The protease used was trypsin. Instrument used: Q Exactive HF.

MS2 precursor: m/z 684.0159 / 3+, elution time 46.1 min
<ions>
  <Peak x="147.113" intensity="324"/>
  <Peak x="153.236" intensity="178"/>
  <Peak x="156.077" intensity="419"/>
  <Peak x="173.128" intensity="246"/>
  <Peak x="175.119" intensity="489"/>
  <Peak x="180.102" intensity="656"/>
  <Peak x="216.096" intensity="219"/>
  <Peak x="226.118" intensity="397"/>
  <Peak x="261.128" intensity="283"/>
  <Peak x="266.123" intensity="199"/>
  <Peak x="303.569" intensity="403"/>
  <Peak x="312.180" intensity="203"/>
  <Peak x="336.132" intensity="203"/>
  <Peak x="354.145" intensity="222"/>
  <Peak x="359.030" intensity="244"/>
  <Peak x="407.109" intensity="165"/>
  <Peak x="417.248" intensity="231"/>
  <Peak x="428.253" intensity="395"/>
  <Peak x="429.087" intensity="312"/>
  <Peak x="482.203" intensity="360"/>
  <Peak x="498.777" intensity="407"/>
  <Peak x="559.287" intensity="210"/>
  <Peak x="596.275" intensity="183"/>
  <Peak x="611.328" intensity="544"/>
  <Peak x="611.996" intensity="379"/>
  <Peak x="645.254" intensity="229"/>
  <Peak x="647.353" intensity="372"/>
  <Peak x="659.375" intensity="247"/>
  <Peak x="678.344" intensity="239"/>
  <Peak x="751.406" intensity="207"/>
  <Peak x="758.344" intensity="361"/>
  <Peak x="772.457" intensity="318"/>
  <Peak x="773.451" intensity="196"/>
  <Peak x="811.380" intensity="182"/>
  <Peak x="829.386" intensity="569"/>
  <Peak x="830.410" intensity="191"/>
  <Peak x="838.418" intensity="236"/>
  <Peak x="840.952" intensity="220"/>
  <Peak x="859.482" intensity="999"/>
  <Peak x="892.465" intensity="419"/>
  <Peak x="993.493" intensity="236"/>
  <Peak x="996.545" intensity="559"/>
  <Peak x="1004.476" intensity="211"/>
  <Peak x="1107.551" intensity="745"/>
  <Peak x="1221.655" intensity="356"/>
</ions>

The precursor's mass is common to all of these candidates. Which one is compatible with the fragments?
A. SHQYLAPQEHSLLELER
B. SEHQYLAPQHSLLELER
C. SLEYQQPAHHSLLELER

Result: B, SEHQYLAPQHSLLELER.

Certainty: 99%
Explained peaks: 175.119 (y(1)+); 226.118 (int. PQ); 266.123 (int. HQ); 336.132 (b(3)-H2O+); 354.145 (b(3)+); 417.248 (y(3)+); 482.203 (b(4)+); 498.777 (y(8)++); 596.275 (b(10)++); 611.328 (y(10)++); 645.254 (b(5)+); 659.375 (y(5)+); 678.344 (parent-NH3+++); 758.344 (b(6)+); 772.457 (y(6)+); 811.380 (b(7)-H2O+); 829.386 (b(7)+); 859.482 (y(7)+); 996.545 (y(8)+); 1221.655 (y(10)+)
Likely also present: IM(+15.99)NTFSVMPSPK/2 at m/z 684.34, with 147.113 (y(1)+); 261.128 (b(2)+); 428.253 (y(4)+); 559.287 (y(5)+); 892.465 (y(8)+); 1107.551 (y(10)+)